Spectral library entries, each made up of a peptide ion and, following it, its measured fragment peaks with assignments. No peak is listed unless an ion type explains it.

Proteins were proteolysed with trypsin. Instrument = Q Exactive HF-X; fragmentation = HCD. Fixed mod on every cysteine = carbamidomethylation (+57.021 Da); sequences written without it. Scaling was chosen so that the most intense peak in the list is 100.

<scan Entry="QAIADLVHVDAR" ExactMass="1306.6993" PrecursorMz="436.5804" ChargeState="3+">
<data>
<ion mass="101.072" rel="16" label="a(1)"/>
<ion mass="110.073" rel="41" label="Imm-H"/>
<ion mass="158.094" rel="5" label="y(1)-17"/>
<ion mass="172.110" rel="11" label="a(2)"/>
<ion mass="175.121" rel="15" label="y(1)"/>
<ion mass="182.095" rel="16" label="b(2)-18"/>
<ion mass="183.079" rel="8" label="b(2)-17"/>
<ion mass="200.106" rel="8" label="b(2)"/>
<ion mass="246.159" rel="100" label="y(2)"/>
<ion mass="296.164" rel="11" label="b(3)-17"/>
<ion mass="299.163" rel="59" label="y(5)(2+)"/>
<ion mass="300.159" rel="31" label="int(IAD)"/>
<ion mass="348.697" rel="13" label="y(6)(2+)"/>
<ion mass="352.165" rel="11" label="int(HVD)"/>
<ion mass="361.187" rel="17" label="y(3)"/>
<ion mass="366.218" rel="5" label="b(4)-18"/>
<ion mass="399.229" rel="4" label="int(ADLV)"/>
<ion mass="405.241" rel="17" label="y(7)(2+)"/>
<ion mass="415.735" rel="4" label="b(8)-18(2+)"/>
<ion mass="430.576" rel="26" label="precursor-18(3+)"/>
<ion mass="460.257" rel="30" label="y(4)"/>
<ion mass="462.754" rel="21" label="y(8)(2+)"/>
<ion mass="481.247" rel="31" label="b(5)-18"/>
<ion mass="498.273" rel="39" label="y(9)(2+)"/>
<ion mass="522.781" rel="10" label="b(10)-18(2+)"/>
<ion mass="554.817" rel="6" label="y(10)(2+)"/>
<ion mass="597.318" rel="66" label="y(5)"/>
<ion mass="693.402" rel="15" label="b(7)-18"/>
<ion mass="696.387" rel="17" label="y(6)"/>
<ion mass="924.496" rel="7" label="y(8)"/>
</data>
</scan>
Conf.: confident, 99%